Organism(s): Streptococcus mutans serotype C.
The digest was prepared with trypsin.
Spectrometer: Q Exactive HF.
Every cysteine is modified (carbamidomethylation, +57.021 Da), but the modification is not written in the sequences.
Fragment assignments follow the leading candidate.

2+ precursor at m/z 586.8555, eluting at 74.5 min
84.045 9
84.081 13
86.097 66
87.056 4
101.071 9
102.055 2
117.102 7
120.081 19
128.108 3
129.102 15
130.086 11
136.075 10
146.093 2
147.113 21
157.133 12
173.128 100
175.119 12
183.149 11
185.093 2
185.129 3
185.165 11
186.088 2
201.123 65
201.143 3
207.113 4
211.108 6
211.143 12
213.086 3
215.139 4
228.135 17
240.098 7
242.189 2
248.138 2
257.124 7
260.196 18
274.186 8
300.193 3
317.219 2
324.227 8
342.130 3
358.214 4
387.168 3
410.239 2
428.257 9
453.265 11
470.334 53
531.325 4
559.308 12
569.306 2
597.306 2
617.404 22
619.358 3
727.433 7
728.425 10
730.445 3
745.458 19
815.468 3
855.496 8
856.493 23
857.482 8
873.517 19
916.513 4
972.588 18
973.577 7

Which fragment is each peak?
[(147.113, "y1"), (260.196, "y2"), (470.334, "y4"), (617.404, "y5"), (745.458, "y6"), (873.517, "y7"), (972.588, "y8"), (201.123, "b2"), (300.193, "b3"), (428.257, "b4"), (129.102, "y1-H2O"), (130.086, "y1-NH3"), (242.189, "y2-H2O"), (728.425, "y6-NH3"), (856.493, "y7-NH3"), (410.239, "b4-H2O"), (173.128, "a2"), (183.149, "PI-CO internal"), (211.143, "PI internal"), (228.135, "VQ internal"), (257.124, "QQ internal"), (324.227, "PII internal"), (358.214, "FPI internal"), (84.045, "imm Q-NH3"), (84.081, "imm K-NH3"), (86.097, "imm L/I"), (101.071, "imm Q"), (120.081, "imm F")]

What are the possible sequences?
SLVQQFPIIK 0.99

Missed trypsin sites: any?
It has none.

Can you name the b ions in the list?
b2, b3 and b4.